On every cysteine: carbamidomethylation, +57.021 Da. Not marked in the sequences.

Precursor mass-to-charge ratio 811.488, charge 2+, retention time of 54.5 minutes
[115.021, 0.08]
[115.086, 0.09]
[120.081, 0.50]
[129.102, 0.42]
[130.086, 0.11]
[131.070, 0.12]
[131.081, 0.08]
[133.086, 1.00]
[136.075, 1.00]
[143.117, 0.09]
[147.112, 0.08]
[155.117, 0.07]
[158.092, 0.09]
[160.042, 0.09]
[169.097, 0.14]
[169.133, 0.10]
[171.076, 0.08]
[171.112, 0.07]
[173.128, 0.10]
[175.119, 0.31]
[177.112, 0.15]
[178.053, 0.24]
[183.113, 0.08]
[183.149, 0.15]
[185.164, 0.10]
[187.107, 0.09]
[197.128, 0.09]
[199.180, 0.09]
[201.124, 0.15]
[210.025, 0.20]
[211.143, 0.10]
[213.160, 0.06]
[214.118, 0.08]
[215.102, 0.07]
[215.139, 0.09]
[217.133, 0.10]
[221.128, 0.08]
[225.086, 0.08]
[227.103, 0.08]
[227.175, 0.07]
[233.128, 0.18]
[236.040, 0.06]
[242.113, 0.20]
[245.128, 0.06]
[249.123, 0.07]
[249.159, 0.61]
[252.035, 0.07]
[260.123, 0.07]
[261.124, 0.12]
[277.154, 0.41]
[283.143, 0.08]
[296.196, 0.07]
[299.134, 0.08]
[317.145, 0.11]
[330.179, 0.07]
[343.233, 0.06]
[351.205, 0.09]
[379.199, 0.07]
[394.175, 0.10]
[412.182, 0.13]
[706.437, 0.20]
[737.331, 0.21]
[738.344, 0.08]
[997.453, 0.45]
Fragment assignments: y(1) = 175.119; y(1)-NH3 = 158.092
Possible sequences:
- SRAEQLGLPILGVLR	60%
- something else	40%
Observed mass: 1620.961 Da

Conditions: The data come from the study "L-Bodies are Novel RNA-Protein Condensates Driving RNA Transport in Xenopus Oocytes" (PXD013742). Sample species: Xenopus laevis. Experimental condition: material: oocyte lysate, cross-linked, size-exclusion void-volume fractions; time: stage II oocyte. Peptides were produced with trypsin as the protease. Spectra from Q Exactive.